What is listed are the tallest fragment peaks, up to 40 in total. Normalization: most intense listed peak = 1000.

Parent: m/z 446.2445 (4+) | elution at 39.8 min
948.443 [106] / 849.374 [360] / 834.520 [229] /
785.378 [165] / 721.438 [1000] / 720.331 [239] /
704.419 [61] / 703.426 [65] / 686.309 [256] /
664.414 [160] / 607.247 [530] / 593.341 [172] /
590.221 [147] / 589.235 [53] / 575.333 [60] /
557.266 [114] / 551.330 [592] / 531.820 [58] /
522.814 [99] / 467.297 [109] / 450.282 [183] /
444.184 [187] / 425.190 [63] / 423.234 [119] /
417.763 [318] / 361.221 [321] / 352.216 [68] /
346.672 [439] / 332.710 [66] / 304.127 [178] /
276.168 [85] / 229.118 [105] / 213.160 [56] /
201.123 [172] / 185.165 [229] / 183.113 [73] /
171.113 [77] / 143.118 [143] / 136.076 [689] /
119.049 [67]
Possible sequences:
  YGRDDLEVIGLTFRK (prob. 99%)
Modifications: none
Precursor error: +1.0 ppm
Explained intensity: 81%
Cleavages seen: 8 of 14
Precursor neutral mass: 1780.949 Da
Order taken from the database: Y1-D5, F13-K15
Annotation: 136.076 imm Y, 143.118 IG-28 internal, 171.113 IG internal, 185.165 VI-28 internal, 201.123 DL-28 internal, 213.160 VI internal, 229.118 DL internal, 276.168 y4^2, 304.127 b5^2, 332.710 y5^2, 352.216 y6-18^2, 361.221 y6^2, 417.763 y7^2, 425.190 b7^2, 444.184 GRDD internal, 450.282 y3, 467.297 y8^2, 522.814 y9-18^2, 531.820 y9^2, 551.330 y4, 589.235 b5-18, 590.221 b5-17, 607.247 b5, 664.414 y5, 703.426 y6-18, 720.331 b6, 721.438 y6, 834.520 y7, 849.374 b7, 948.443 b8

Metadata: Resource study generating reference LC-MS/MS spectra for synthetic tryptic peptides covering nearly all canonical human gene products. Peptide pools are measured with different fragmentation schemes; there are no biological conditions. Conditions of this sample: run type: standard. Note that fragmentation was by HCD. These are synthetic peptides, not a digest.